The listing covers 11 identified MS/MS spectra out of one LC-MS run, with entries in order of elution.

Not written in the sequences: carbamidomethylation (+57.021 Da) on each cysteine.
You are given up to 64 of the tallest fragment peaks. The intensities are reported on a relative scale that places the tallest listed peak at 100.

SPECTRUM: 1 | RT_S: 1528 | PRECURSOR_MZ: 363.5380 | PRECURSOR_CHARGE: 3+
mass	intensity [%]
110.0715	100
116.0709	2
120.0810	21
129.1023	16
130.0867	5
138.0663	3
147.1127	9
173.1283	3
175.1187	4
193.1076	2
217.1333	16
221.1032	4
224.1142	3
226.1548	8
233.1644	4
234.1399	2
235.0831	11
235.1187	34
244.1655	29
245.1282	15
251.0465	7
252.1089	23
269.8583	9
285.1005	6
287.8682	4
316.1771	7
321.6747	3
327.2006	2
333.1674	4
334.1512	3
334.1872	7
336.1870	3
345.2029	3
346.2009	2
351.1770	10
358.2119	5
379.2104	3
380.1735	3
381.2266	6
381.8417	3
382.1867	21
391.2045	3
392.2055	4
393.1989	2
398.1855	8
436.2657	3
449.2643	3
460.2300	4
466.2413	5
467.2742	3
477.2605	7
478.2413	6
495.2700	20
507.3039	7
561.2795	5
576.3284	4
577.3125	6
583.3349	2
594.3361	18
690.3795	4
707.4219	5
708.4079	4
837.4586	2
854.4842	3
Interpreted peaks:
y1: 147.11
y2: 244.17
y3: 381.23
y6: 707.42
y7: 854.48
b2: 235.12
b3: 382.19
b4: 495.27
b5: 594.34
y1-H2O: 129.10
y1-NH3: 130.09
y2-H2O: 226.15
y4-NH3: 478.24
y5-NH3: 577.31
y7-NH3: 837.46
b4-H2O: 477.26
b5-H2O: 576.33
b6-H2O: 690.38
a4: 467.27
int(PF-CO): 217.13
int(NH-CO): 224.11
int(PF): 245.13
int(NH): 252.11
int(IVN): 327.20
int(VNH): 351.18
int(PFI): 358.21
immonium H: 110.07
immonium F: 120.08
Top candidate: HPFIVNHPK
P(correct): 99%
Precursor mass error: -0.5 ppm
Bonds covered: 7 of 8
Measured neutral mass: 1087.592 Da
Residues the ladder does not order: H1-P2

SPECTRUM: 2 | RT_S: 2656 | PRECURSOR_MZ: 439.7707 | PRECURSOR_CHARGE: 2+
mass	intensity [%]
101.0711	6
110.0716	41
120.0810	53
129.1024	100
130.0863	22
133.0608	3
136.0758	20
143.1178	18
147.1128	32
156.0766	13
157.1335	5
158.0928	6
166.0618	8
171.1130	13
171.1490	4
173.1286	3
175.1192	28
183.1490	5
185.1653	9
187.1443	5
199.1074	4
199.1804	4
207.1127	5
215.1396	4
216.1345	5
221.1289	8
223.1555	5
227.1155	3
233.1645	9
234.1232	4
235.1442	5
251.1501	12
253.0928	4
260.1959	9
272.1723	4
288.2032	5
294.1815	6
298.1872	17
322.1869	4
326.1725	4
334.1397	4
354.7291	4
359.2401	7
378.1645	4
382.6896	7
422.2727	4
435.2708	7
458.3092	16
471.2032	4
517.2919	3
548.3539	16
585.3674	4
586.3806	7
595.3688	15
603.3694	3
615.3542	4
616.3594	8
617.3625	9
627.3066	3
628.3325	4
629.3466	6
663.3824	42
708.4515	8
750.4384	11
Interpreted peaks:
y1: 147.11
y2: 260.20
y5: 603.37
y6: 750.44
y1-H2O: 129.10
y1-NH3: 130.09
y5-H2O: 585.37
immonium F: 120.08
Top candidate: KFETLLK
P(correct): 98%
Precursor mass error: -0.5 ppm
Bonds covered: 4 of 6
Measured neutral mass: 877.527 Da
Residues the ladder does not order: E3-L5
Another precursor seems to contribute: AVLHVALR, charge 2, m/z 439.78; its peaks: b2 171.11, y1 175.12, y2 288.20, y3 359.24, y4 458.31, y5 595.37, y6 708.45

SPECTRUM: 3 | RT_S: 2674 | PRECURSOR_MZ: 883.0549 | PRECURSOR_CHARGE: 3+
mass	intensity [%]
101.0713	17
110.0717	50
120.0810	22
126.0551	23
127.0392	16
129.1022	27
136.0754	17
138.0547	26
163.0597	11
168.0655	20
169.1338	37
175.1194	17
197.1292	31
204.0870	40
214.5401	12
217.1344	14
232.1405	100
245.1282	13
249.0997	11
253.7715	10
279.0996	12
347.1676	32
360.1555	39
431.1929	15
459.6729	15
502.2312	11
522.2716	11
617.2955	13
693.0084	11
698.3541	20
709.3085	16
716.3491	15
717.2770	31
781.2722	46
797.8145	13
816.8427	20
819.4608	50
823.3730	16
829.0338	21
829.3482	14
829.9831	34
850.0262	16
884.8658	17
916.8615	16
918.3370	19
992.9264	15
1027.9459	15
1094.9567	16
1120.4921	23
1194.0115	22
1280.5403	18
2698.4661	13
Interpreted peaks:
y1: 175.12
y2: 232.14
y3: 347.17
y7: 781.27
y8: 918.34
y8++: 459.67
y15++: 797.81
y17++: 916.86
b2: 197.13
y7-CH4SO: 717.28
y17-CH4SO++: 884.87
a2: 169.13
int(PFD): 360.16
int(PFDA): 431.19
int(PFDAA): 502.23
immonium Q: 101.07
immonium H: 110.07
immonium F: 120.08
Top candidate: VPFDAATLHTSTAM[Oxidation]AAQHGM[Oxidation]DDDGR
P(correct): 90%
Precursor mass error: -0.4 ppm
Bonds covered: 8 of 24
Measured neutral mass: 2646.143 Da
Residues the ladder does not order: V1-P2, F3-L8, H9-T10, S11-Q17, G19-D22

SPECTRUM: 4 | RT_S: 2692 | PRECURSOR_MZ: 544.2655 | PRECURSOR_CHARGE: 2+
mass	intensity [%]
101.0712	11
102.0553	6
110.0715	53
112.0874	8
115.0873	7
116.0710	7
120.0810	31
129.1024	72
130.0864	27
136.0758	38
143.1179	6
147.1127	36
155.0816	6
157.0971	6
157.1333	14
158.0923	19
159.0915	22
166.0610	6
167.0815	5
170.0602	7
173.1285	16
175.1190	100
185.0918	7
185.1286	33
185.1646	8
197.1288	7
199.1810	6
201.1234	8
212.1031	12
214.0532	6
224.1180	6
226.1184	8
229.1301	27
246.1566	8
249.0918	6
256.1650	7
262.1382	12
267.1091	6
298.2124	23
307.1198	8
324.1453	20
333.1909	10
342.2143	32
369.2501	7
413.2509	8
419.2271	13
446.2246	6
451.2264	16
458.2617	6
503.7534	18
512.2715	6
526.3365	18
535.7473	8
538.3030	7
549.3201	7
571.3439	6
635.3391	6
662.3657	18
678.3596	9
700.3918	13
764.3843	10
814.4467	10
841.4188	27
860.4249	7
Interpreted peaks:
y1: 147.11
y2: 262.14
y5: 635.34
y6: 764.38
y7++: 451.23
b2: 324.15
y1-H2O: 129.10
y1-NH3: 130.09
y4-CH4SO: 458.26
y5-CH4SO: 571.34
y6-CH4SO: 700.39
y7-CH4SO++: 419.23
precursor-NH3++: 535.75
immonium E: 102.06
immonium H: 110.07
immonium W: 159.09
Top candidate: WHELM[Oxidation]LDK
P(correct): 99%
Precursor mass error: -0.3 ppm
Bonds covered: 5 of 7
Measured neutral mass: 1086.516 Da
Residues the ladder does not order: L4-L6

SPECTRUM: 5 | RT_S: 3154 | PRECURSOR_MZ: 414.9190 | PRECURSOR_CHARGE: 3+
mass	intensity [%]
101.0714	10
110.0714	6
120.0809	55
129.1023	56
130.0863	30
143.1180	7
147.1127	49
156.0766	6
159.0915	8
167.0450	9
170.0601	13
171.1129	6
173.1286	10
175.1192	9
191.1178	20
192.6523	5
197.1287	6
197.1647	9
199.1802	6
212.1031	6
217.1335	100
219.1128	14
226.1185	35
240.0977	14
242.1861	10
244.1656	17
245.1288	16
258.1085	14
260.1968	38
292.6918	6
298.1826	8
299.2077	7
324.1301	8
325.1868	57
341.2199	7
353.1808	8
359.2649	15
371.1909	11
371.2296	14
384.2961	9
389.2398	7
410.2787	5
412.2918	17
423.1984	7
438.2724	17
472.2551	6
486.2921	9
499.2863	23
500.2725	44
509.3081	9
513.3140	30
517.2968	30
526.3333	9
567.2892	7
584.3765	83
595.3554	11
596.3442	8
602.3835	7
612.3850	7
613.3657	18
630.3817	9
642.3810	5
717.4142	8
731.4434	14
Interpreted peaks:
y1: 147.11
y2: 260.20
y3: 389.24
y4: 517.30
y5: 630.38
y6: 717.41
b2: 242.19
b3: 299.21
b4: 412.29
b5: 526.33
b6: 613.37
y1-H2O: 129.10
y1-NH3: 130.09
y3-H2O: 371.23
y4-H2O: 499.29
y4-NH3: 500.27
b5-NH3: 509.31
b6-H2O: 595.36
b6-NH3: 596.34
b6-H2O++: 298.18
a4: 384.30
int(LQE-H2O): 353.18
int(LQE): 371.19
immonium Q: 101.07
Top candidate: KLGINSLQELK
P(correct): 99%
Precursor mass error: +0.7 ppm
Bonds covered: 9 of 10
Measured neutral mass: 1241.735 Da
Residues the ladder does not order: K1-L2

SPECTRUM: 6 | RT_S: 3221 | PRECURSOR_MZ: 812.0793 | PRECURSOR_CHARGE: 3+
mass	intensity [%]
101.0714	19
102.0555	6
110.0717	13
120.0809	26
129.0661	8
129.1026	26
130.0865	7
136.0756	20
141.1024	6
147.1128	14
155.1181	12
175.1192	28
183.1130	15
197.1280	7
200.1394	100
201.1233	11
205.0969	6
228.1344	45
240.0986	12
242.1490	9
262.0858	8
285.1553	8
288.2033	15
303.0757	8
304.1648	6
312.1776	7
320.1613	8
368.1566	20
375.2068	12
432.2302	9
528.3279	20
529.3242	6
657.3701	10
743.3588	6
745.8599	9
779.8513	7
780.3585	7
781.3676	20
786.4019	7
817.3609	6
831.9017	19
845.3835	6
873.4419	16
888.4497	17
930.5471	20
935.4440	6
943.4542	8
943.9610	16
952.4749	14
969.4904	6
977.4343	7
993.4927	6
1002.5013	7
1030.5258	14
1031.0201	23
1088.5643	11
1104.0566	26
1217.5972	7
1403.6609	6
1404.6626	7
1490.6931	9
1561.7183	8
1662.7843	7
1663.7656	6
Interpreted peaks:
y1: 175.12
y5: 528.33
y6: 657.37
y7: 786.40
y8: 873.44
y13: 1403.66
y14: 1490.69
y14++: 745.86
y15: 1561.72
y15++: 781.37
y16: 1662.78
y16++: 831.90
y17++: 888.45
y18++: 952.47
y20++: 1030.53
y21++: 1104.06
b2: 228.13
b3: 375.21
b4: 432.23
b11: 1088.56
b12: 1217.60
b19++: 1002.50
y18-H2O++: 943.45
y18-NH3++: 943.96
b19-H2O++: 993.49
a2: 200.14
int(AG): 129.07
int(FG): 205.10
int(QL): 242.15
int(GVQ): 285.16
int(FGV): 304.16
immonium Q: 101.07
immonium E: 102.06
immonium F: 120.08
y20++ iso1: 1031.02
y13 iso1: 1404.66
Top candidate: NIFGVQLTASGEESKSEEPAGKR
P(correct): 99%
Precursor mass error: +1.0 ppm
Bonds covered: 17 of 22
Measured neutral mass: 2433.216 Da
Residues the ladder does not order: N1-I2, E13-K15, A20-K22

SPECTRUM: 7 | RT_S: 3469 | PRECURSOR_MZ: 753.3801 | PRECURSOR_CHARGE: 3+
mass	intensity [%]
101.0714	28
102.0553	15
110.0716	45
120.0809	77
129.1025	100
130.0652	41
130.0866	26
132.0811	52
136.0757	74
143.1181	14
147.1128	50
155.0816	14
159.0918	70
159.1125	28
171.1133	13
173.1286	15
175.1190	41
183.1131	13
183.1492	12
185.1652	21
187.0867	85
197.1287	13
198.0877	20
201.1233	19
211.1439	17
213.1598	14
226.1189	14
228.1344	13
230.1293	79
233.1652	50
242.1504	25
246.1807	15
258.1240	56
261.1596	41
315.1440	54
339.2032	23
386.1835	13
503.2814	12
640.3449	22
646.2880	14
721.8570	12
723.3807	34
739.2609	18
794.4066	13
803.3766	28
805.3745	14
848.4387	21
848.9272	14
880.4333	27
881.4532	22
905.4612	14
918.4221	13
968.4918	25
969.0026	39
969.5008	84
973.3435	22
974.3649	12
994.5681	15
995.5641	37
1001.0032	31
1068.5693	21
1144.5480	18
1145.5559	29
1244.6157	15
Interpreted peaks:
y1: 147.11
y2: 246.18
y4: 503.28
y5: 640.34
y8: 969.50
y9: 1068.57
y15++: 880.43
y18++: 1001.00
b2: 258.12
b3: 315.14
b4: 386.18
y1-H2O: 129.10
y1-NH3: 130.09
y18-CH4SO++: 969.00
a2: 230.13
int(GAI): 242.15
immonium Q: 101.07
immonium E: 102.06
immonium H: 110.07
immonium W: 159.09
Top candidate: AWGAIM[Oxidation]TEADKVSELHQEVK
P(correct): 90%
Precursor mass error: +6.0 ppm
Bonds covered: 10 of 19
Measured neutral mass: 2257.118 Da
Residues the ladder does not order: A1-W2, M6-K11, S13-L15, Q17-E18

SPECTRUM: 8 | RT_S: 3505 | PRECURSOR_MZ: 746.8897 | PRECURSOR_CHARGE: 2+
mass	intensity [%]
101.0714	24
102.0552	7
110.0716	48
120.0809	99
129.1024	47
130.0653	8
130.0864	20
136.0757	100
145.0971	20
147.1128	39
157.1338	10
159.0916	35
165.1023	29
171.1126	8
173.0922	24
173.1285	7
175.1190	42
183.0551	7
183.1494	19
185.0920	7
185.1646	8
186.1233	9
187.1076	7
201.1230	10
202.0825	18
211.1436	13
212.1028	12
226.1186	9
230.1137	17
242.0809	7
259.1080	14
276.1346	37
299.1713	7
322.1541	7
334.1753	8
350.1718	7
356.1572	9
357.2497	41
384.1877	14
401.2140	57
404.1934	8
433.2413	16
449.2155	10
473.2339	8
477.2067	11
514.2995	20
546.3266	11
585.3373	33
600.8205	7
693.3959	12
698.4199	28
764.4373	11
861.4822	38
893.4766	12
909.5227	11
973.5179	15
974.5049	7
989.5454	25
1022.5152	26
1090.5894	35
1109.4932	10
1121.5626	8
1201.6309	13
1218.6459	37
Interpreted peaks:
y1: 147.11
y3: 357.25
y8: 973.52
b2: 171.11
b3: 334.18
y1-H2O: 129.10
y1-NH3: 130.09
immonium Q: 101.07
immonium Y: 136.08
immonium W: 159.09
Top candidate: LGYWNQQM[Oxidation]VPIK
P(correct): 90%
Precursor mass error: +7.0 ppm
Bonds covered: 5 of 11
Measured neutral mass: 1491.765 Da
Residues the ladder does not order: L1-G2, N5-V9, P10-I11

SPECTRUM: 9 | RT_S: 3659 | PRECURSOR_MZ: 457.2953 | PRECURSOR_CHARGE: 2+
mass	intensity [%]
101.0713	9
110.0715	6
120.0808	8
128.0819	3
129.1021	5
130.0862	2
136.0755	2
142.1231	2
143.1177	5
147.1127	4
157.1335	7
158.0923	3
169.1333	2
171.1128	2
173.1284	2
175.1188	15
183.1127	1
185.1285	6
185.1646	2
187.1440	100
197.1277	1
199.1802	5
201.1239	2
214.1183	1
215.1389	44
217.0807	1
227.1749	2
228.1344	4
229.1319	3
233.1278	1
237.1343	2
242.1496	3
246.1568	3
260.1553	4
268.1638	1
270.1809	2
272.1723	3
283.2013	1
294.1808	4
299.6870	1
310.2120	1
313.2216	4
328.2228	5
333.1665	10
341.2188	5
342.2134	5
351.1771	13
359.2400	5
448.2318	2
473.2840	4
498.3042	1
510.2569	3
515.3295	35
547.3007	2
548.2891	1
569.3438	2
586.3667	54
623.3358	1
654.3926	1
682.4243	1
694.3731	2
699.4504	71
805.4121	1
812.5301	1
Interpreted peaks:
y1: 175.12
y2: 246.16
y3: 359.24
y5: 515.33
y6: 586.37
y7: 699.45
y8: 812.53
b2: 215.14
b3: 328.22
y1-NH3: 158.09
y2-NH3: 229.13
y3-NH3: 342.21
y5-NH3: 498.30
y6-NH3: 569.34
y7-NH3: 682.42
b2-H2O: 197.13
b3-H2O: 310.21
a2: 187.14
int(LA-CO): 157.13
int(LA): 185.13
int(LL-CO): 199.18
int(LL): 227.17
int(AGV): 228.13
int(LAG): 242.15
int(GVI): 270.18
int(LAGV): 341.22
Top candidate: TLLAGVIAR
P(correct): 99%
Precursor mass error: +0.4 ppm
Bonds covered: 7 of 8
Measured neutral mass: 912.576 Da
Residues the ladder does not order: G5-V6
Another precursor seems to contribute: HVNPVQALSEFK, charge 3, m/z 456.91; its peaks: y1 147.11, b2 237.13, y2 294.18, b3 351.18, b4 448.23, y4 510.26, b5 547.30, y5 623.34, y6 694.37

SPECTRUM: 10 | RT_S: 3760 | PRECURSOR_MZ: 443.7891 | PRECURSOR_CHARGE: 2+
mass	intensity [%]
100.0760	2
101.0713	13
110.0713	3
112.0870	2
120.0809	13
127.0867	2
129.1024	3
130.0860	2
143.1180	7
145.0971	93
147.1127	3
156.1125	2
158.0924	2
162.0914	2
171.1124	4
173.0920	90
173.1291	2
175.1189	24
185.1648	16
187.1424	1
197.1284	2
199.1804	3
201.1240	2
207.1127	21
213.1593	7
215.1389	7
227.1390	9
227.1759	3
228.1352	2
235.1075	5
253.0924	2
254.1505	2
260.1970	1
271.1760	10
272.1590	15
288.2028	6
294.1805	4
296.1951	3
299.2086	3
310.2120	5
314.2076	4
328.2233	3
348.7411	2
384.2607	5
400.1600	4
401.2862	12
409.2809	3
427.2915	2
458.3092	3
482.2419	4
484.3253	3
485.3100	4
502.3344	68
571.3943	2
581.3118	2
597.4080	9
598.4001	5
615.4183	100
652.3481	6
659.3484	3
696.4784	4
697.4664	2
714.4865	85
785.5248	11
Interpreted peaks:
y1: 175.12
y2: 288.20
y3: 401.29
y4: 502.33
y5: 615.42
y6: 714.49
y7: 785.52
b2: 173.09
b3: 272.16
y1-NH3: 158.09
y2-NH3: 271.18
y3-NH3: 384.26
y4-H2O: 484.33
y4-NH3: 485.31
y5-H2O: 597.41
y5-H2O++: 299.21
y6-H2O: 696.48
y6-NH3: 697.47
y6-H2O++: 348.74
b3-H2O: 254.15
a2: 145.10
int(AV-CO): 143.12
int(AV): 171.11
int(VL-CO): 185.16
int(LT-CO): 187.14
int(LT-H2O): 197.13
int(LI-CO): 199.18
int(VL): 213.16
int(LT): 215.14
int(LI): 227.18
int(VLT-H2O): 296.20
int(LTL-H2O): 310.21
int(VLT): 314.21
int(LTL): 328.22
int(VLTL): 427.29
immonium R-NH3: 112.09
Top candidate: TAVLTLIR
P(correct): 99%
Precursor mass error: -1.2 ppm
Bonds covered: 7 of 7
Measured neutral mass: 885.564 Da
Residues the ladder does not order: none

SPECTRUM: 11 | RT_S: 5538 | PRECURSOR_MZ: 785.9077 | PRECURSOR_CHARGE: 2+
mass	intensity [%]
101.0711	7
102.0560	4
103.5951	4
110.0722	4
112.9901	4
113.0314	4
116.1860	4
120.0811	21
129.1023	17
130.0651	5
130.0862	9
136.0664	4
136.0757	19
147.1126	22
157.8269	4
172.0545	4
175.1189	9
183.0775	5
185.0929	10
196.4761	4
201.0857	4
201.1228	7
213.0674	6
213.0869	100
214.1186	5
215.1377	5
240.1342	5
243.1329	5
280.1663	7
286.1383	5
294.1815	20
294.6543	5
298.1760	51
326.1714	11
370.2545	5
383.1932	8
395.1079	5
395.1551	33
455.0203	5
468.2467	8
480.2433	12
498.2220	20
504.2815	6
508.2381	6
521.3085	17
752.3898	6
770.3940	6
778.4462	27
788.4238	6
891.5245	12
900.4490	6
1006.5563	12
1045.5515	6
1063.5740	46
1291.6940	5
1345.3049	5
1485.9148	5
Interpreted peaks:
y1: 147.11
y2: 294.18
y4: 521.31
y7: 778.45
y8: 891.52
y9: 1006.56
y10: 1063.57
y12: 1291.69
b2: 183.08
b4: 395.16
b5: 508.24
y1-H2O: 129.10
y1-NH3: 130.09
y4-NH3: 504.28
a5: 480.24
int(DIG): 286.14
int(PDI): 326.17
int(PDIG): 383.19
int(PDIGD): 498.22
immonium Q: 101.07
immonium F: 120.08
Top candidate: [Gln->pyro-Glu]-QAPDIGDLGTVNLFK
P(correct): 99%
Precursor mass error: -1.9 ppm
Bonds covered: 10 of 14
Measured neutral mass: 1569.801 Da
Residues the ladder does not order: Q1-A2, G9-V11, N12-L13

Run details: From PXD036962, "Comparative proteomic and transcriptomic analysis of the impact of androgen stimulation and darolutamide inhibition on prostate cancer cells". The sample was obtained from Homo sapiens. Experimental condition: strain: VCaP; material: prostate cancer cell line. The proteins were cleaved with trypsin. Setup: Q Exactive Plus, HCD.